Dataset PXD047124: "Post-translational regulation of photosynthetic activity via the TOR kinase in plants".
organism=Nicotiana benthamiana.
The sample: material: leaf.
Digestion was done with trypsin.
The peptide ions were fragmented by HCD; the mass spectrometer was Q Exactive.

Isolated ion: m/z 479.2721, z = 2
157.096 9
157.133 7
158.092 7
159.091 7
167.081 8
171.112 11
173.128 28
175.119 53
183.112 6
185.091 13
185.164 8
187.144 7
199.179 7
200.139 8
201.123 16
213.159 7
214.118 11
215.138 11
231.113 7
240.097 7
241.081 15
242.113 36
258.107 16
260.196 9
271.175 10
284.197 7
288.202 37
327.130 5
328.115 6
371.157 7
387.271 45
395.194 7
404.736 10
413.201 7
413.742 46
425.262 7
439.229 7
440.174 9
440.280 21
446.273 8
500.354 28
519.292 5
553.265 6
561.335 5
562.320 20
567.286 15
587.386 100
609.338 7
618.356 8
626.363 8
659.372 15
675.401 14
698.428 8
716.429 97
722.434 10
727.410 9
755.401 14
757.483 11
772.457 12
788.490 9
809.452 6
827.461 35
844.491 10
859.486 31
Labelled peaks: 175.12 is y1 | 288.20 is y2 | 387.27 is y3 | 500.35 is y4 | 587.39 is y5 | 716.43 is y6 | 844.49 is y7 | 242.11 is b2 | 371.16 is b3 | 158.09 is y1-NH3 | 271.18 is y2-NH3 | 827.46 is y7-NH3 | 413.74 is y7-H2O++ | 440.17 is b4-H2O | 553.27 is b5-H2O | 214.12 is a2 | 173.13 is SL-CO internal | 183.11 is SL-H2O internal | 185.16 is LV-CO internal | 201.12 is SL internal | 213.16 is LV internal | 240.10 is QE-H2O internal | 258.11 is QE internal
Possible identities:
1. (+42.01)-AQESLVLR: very strong, 99%
Modifications: acetylation on the N-terminus
Monoisotopic mass: 956.5291 Da
Matched intensity: 60%
Observed mass: 956.530 Da
Stretches of unproven order: none